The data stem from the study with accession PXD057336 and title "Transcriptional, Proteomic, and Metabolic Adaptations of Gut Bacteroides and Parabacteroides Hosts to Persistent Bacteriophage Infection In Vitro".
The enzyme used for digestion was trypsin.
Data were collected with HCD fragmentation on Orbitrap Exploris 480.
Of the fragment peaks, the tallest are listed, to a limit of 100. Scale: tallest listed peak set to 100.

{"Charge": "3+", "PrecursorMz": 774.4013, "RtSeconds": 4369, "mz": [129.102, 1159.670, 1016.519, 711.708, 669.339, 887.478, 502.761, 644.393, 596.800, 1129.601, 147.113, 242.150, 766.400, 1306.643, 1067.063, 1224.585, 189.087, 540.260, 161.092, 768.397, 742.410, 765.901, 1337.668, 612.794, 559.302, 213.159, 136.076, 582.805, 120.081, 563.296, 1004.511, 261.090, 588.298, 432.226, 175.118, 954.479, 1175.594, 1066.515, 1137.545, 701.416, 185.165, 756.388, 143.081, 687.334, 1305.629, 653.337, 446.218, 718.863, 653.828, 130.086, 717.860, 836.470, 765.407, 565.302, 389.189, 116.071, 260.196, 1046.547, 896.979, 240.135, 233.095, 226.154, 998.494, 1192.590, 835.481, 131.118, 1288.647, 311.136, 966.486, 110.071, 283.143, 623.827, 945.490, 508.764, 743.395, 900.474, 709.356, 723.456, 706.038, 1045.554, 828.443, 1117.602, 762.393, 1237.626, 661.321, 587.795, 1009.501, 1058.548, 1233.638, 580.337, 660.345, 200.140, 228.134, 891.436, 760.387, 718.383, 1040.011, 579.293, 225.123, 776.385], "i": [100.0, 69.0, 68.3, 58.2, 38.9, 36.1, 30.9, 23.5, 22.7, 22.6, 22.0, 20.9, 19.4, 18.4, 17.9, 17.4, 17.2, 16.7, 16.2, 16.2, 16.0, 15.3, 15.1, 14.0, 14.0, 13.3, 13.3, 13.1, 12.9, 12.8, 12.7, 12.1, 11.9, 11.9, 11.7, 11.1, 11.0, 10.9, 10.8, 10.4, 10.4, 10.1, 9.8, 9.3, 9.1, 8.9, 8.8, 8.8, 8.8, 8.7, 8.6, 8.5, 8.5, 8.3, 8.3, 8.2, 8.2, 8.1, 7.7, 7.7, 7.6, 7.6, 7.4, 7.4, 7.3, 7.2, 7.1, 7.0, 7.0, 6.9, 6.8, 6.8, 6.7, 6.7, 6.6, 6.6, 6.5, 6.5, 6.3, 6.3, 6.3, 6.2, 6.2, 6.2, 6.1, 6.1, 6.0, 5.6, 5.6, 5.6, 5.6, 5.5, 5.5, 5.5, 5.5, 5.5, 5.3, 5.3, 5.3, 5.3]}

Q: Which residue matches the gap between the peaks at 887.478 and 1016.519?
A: It works out to 129.041, which fits glutamate (E) (residue mass 129.043).

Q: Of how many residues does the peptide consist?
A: Number of residues: 21.

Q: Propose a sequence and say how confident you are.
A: STPKDHGLENLIEGELRPGMK
P(correct): 0.99
Alternative assignments: none found

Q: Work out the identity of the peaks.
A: y1-H2O (129.102), y9 (1016.519), y19^3 (711.708), y8 (887.478), b11^2 (596.800), y10 (1129.601), y1 (147.113), y19^2 (1067.063), b2 (189.087), b10^2 (540.260), a2 (161.092), prec-H2O^3 (768.397), b11-NH3^2 (588.298), y4 (432.226), y17^2 (954.479), y6 (701.416), b12^2 (653.337), y1-NH3 (130.086), b13^2 (717.860), y10^2 (565.302), y16^2 (896.979), y9-H2O (998.494), b11 (1192.590), b12-NH3 (1288.647), Imm-H (110.071), b17^2 (945.490), y9^2 (508.764), y13^2 (743.395), b13-NH3^2 (709.356), y15^2 (828.443), b11-H2O^2 (587.795), y19-NH3^2 (1058.548)